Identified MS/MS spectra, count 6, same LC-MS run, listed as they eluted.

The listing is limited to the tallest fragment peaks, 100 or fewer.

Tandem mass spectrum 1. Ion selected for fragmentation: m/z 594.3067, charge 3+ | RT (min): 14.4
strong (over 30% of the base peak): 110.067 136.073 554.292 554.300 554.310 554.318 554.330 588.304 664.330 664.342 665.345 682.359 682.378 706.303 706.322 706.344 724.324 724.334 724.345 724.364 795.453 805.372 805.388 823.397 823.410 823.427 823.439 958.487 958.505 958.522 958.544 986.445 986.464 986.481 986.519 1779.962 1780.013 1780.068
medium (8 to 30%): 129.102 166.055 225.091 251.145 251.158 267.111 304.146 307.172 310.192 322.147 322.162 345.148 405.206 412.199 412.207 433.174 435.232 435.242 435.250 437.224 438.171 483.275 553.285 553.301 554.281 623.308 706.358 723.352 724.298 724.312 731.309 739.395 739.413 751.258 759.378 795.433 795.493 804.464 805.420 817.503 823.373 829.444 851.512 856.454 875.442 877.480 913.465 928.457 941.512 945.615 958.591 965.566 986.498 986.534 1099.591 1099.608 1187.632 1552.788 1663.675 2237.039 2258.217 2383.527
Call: IHEDQTVYIQPSHLT [0.99]
Intensity explained: 26%
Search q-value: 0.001
What each peak is:
y5	554.29
y6	682.36
y7	795.43
y8	958.51
b2	251.15
b6	724.32
b7	823.40
b7^2	412.20
b8	986.46
b12^2	706.34
y6-H2O	664.34
b6-H2O	706.32
b7-H2O	805.39
precursor-H2O^3	588.30
internal PSH	322.15
internal YIQ	405.21
internal PSHL	435.23
imm. Y	136.07

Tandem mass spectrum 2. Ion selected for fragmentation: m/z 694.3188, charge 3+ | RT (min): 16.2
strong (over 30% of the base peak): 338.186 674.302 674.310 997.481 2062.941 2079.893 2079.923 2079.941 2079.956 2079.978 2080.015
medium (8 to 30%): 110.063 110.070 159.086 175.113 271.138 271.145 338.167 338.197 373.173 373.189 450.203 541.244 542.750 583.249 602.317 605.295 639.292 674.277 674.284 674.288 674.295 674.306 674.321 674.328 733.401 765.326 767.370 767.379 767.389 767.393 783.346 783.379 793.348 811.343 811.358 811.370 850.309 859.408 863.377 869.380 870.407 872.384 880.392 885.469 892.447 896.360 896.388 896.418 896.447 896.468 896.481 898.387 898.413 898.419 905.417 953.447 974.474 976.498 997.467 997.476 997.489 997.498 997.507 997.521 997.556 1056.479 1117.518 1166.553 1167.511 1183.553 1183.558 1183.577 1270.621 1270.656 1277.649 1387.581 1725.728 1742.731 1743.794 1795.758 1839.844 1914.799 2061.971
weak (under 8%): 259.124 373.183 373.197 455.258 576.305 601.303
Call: RTDWDHSWTEQSVDYR [0.99]
Intensity explained: 24%
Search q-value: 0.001
What each peak is:
y1	175.11
y2	338.19
y5	639.29
y6	767.37
y7	896.42
y8	997.47
y9	1183.55
y10	1270.62
b3	373.18
b5	674.29
b6	811.34
b7	898.39
b8^2	542.75
b12^2	765.33
b14	1743.79
b14^2	872.38
y9-NH3	1166.55
y9-H2O^2	583.25
b4-H2O	541.24
b4-H2O^2	271.14
b6-H2O	793.35
b7-H2O	880.39
b9-H2O	1167.51
b14-H2O	1725.73
b14-H2O^2	863.38
imm. H	110.07

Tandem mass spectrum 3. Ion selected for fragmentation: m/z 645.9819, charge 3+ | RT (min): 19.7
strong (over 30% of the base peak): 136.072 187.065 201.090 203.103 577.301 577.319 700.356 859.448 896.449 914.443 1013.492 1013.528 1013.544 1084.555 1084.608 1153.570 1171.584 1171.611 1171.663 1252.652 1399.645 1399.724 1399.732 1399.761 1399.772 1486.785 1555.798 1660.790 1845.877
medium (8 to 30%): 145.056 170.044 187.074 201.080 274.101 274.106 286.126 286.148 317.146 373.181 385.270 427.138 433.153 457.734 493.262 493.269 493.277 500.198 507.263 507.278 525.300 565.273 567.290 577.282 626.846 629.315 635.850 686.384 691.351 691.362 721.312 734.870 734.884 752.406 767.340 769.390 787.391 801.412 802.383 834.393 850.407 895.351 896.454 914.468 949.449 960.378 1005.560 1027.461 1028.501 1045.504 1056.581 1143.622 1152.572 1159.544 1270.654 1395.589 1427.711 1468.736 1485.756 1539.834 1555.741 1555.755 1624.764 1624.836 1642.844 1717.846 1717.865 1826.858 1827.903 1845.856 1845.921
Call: DLRHTFSGVASVESSSGEA [0.99]
Intensity explained: 36%
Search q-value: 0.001
What each peak is:
b8	914.44
b8^2	457.73
b9	1013.53
b9^2	507.26
b10	1084.56
b11	1171.58
b12	1270.65
b12^2	635.85
b13	1399.72
b13^2	700.36
b14	1486.79
b15^2	787.39
b16	1660.79
b17	1717.85
b17^2	859.45
y2-H2O	201.09
y16-H2O^2	767.34
b6-H2O	752.41
b8-H2O	896.45
b11-H2O	1153.57
b11-H2O^2	577.28
b12-H2O	1252.65
b12-H2O^2	626.85
b13-H2O^2	691.35
b14-H2O	1468.74
b14-H2O^2	734.87
b15-H2O	1555.76
b16-H2O	1642.84
b17-H2O^2	850.41
a10	1056.58
internal SGE	274.11

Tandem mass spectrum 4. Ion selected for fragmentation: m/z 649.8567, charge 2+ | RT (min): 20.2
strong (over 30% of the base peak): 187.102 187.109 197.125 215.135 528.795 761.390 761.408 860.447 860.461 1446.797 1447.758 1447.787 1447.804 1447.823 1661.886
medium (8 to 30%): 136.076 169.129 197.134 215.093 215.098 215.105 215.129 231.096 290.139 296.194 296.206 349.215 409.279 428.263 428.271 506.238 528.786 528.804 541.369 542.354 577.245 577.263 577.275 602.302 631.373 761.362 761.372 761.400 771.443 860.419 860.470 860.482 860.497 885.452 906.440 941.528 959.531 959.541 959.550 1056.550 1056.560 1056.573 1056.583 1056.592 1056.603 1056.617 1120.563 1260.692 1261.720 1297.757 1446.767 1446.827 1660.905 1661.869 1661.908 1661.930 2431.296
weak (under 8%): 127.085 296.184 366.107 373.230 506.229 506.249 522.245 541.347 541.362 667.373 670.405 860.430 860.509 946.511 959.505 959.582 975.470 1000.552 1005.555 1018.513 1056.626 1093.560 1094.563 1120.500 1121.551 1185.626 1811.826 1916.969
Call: EIPVVIAASEDR [0.90]
Intensity explained: 11%
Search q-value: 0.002
What each peak is:
y2	290.14
y4	506.23
y5	577.26
y7	761.37
y8	860.45
y9	959.51
y10	1056.57
y10^2	528.79
y9-H2O	941.53
a2	215.14

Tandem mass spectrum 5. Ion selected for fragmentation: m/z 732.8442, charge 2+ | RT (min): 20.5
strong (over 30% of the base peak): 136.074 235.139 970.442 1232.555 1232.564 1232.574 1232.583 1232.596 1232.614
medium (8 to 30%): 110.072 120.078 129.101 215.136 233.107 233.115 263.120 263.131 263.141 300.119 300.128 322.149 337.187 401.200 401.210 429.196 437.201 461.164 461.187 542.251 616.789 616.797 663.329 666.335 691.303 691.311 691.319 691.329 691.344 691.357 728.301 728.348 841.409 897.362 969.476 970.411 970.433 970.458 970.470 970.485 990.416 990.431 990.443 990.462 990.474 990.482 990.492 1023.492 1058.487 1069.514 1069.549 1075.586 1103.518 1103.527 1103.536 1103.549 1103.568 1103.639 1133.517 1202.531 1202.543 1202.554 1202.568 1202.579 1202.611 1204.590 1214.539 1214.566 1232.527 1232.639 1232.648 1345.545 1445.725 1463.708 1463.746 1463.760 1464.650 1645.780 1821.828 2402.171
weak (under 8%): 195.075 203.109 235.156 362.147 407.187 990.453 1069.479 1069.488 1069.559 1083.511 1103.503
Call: YVSGFHPSDIEVD [0.99]
Intensity explained: 24%
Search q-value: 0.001
What each peak is:
y2	233.12
y3	362.15
y9	1058.49
y11	1202.53
b2	263.14
b4	407.19
b6	691.32
b9	990.43
b10	1103.52
b11	1232.56
b11^2	616.79
b12^2	666.34
b8-H2O^2	429.20
b11-H2O	1214.54
a2	235.14
a6	663.33
precursor	1464.65
internal PSD	300.12
internal HPS	322.15
internal PSDIE	542.25
imm. H	110.07
imm. F	120.08
imm. Y	136.07

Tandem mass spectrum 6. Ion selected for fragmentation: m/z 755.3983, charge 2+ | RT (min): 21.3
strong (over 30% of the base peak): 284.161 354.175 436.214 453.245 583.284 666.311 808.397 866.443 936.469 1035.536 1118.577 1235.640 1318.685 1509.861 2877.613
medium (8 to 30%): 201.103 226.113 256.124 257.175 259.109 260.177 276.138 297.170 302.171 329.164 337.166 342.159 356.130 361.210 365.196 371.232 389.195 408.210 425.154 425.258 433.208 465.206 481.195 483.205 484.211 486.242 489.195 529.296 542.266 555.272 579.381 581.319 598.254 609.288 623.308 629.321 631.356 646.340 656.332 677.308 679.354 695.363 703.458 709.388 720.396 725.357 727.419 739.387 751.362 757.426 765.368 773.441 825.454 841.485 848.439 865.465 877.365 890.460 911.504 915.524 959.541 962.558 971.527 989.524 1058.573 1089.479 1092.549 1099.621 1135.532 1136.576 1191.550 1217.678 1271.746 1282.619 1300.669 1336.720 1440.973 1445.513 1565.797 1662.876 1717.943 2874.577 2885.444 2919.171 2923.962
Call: GPAQVPEEGAVTVTVG-(amid) [0.99]
Intensity explained: 37%
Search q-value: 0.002
What each peak is:
b3	226.11
b4	354.18
b5	453.25
b7	679.35
b8	808.40
b10	936.47
b11	1035.54
b12	1136.58
b13	1235.64
b14	1336.72
y3-H2O	257.18
b4-NH3	337.17
b5-NH3	436.21
b12-H2O	1118.58
b13-H2O	1217.68
b14-H2O	1318.69
a5	425.26
internal TVT-H2O	284.16
internal TVT	302.17
internal AVTV	371.23
internal PEEGA	484.21
internal PEEGAV	583.28

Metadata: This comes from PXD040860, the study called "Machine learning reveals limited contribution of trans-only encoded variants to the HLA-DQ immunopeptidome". Sample source (organism): Homo sapiens. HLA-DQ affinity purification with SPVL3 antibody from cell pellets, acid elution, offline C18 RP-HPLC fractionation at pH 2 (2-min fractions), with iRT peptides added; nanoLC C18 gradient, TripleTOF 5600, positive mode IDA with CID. No protease was added before measurement. MS used: TripleTOF 5600.